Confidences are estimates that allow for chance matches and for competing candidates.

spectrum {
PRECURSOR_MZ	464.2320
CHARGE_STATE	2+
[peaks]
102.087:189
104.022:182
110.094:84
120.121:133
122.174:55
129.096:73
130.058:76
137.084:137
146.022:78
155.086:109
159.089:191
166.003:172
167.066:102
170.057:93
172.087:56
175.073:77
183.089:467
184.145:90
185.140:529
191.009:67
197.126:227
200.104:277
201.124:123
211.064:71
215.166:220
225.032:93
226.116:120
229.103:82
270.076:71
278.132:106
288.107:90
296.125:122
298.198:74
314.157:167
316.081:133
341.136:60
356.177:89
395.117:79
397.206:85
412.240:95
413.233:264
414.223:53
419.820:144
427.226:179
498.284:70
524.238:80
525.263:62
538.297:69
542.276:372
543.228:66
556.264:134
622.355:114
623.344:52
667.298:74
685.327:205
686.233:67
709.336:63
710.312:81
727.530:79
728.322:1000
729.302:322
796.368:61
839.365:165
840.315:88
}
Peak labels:
imm. W	159.09
b2	200.10
y5-17^2	356.18
y3	413.23
y4-17	525.26
y4	542.28
y6-17	839.37
Peptide candidates:
1. AQWEVER(+10.01) (confidence 99%)
Modified residues: a heavy SILAC label on R7 | Molecular formula: C34[13C]6H60N8[15N]4O13 | Calculated mass: 926.4485 Da | Cleavages seen: 3 of 6 | Taxon: Homo sapiens | Observed mass: 926.449 Da | Order not fixed by the main ion series: A1-Q2, V5-R7

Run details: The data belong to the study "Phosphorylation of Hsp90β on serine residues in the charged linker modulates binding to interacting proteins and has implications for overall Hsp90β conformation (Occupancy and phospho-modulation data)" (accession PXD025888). Source species: Homo sapiens. Instrument for these spectra: Orbitrap Fusion.